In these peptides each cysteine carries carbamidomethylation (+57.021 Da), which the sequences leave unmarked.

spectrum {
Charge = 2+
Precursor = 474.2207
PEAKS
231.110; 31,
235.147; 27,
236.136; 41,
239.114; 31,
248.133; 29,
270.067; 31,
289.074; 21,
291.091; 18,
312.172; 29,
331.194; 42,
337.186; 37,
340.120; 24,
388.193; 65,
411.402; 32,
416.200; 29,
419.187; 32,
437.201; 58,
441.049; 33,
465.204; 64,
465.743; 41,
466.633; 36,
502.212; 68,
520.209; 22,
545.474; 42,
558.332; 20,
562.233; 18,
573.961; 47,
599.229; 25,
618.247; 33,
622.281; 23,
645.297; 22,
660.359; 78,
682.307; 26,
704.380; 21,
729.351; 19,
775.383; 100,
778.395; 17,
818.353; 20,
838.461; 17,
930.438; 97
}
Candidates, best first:
  GDDK(hib)DPSK | probable
Modifications: hydroxyisobutyrylation on K4; Error: +2.6 ppm; Explained intensity: 32%; Protein: Cytochrome b5 type B (Cyb5b, Q9CQX2); Observed mass: 946.427 Da; Stretches of unproven order: G1-D2, P6-K8
Peak annotations:
y6 775.383
y5 660.359
b4 502.212
y6++ 388.193
y7-NH3++ 437.201
y3 331.194
b3-H2O 270.067
b5-H2O 599.229

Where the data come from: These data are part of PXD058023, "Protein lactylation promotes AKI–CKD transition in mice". Species sampled: Mus musculus. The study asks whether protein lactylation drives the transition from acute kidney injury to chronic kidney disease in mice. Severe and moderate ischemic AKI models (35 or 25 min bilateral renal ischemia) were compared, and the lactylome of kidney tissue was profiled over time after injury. The sample: material: kidney. Enzyme used for proteolysis: trypsin. The instrument used was timsTOF Pro. Fragment m/z values are singly charged equivalents where a charge could be assigned, and as recorded otherwise.